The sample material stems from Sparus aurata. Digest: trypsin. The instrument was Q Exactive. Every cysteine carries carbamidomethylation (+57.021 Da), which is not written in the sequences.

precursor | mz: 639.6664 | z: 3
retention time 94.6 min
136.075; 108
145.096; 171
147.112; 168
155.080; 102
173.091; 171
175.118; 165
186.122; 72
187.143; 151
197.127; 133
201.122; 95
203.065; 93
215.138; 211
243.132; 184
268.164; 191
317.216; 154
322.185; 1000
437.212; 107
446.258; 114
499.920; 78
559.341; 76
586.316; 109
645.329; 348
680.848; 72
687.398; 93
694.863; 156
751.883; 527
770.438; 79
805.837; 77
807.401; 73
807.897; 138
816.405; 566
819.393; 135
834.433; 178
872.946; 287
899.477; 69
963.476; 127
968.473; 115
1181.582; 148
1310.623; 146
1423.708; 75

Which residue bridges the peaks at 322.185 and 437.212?
Observed 115.027, residue mass 115.027, matched to aspartate (D).

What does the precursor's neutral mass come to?
The m/z less the proton mass (1.00728), all multiplied by 3, is 1915.977 Da.

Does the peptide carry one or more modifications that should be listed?
Modifications to report: none.

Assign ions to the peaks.
175.118 y1 +R, 322.185 y2 +F, 437.212 y3 +D, 819.393 y7, 645.329 y11^2, 694.863 y12^2 +V, 751.883 y13^2 +N, 816.405 y14^2 +E, 872.946 y15^2 +L, 173.091 b2 +AT, 807.401 y14-18^2, 807.897 y14-17^2, 155.080 b2-18, 268.164 b3-18, 145.096 a2, 187.143 TL-28 internal, 197.127 TL-18 internal, 201.122 VT internal, 215.138 TL internal, 243.132 LE internal

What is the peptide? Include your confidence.
ATLENVTNVRPLGDDFR
Posterior probability: 99%